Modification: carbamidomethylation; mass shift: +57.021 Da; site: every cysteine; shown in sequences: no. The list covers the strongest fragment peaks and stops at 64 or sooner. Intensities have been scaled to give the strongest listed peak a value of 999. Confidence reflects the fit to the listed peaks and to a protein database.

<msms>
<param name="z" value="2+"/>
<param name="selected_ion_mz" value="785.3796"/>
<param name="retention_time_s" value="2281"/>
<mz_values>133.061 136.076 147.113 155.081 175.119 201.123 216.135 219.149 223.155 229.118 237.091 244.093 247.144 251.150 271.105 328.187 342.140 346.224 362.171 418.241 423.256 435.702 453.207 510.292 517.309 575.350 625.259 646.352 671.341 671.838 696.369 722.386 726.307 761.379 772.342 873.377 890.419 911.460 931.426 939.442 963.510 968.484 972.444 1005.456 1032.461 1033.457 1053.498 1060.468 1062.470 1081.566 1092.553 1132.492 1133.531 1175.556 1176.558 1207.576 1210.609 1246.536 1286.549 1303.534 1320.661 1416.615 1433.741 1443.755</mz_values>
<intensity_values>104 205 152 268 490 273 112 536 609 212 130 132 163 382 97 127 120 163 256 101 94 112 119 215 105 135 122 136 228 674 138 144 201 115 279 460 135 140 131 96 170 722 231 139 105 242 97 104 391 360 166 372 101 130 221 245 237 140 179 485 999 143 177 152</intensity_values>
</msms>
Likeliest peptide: GGSSAELGSQWSYIK
Match confidence: 99%
Modified residues: none
Error: -1.6 ppm
Bond coverage: 8 of 14
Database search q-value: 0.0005
Neutral mass: 1568.745 Da
Stretches of unproven order: G1-A5, S9-Q10, Y13-I14
Assignments:
ion	m/z
y8	968.484
y9	1081.566
y10	1210.609
y4	510.292
immonium Y	136.076
y1	147.113
y7	911.460
y5	696.369
b5-H2O	342.140
b11	1060.468
b4-H2O	271.105
y3	423.256

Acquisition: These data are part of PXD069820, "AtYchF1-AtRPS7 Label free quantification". Sample: Arabidopsis thaliana. Total protein from 11-day-old whole seedlings, chloroform-methanol precipitation, urea lysis, DTT/iodoacetamide, overnight tryptic digestion, C18 desalting; label-free LC-MS/MS on an Orbitrap Fusion Lumos. The sample: material: whole seedlings; time: 11 days old. Peptides were produced with trypsin as the protease. Fragmentation: HCD; instrument: Orbitrap Fusion Lumos.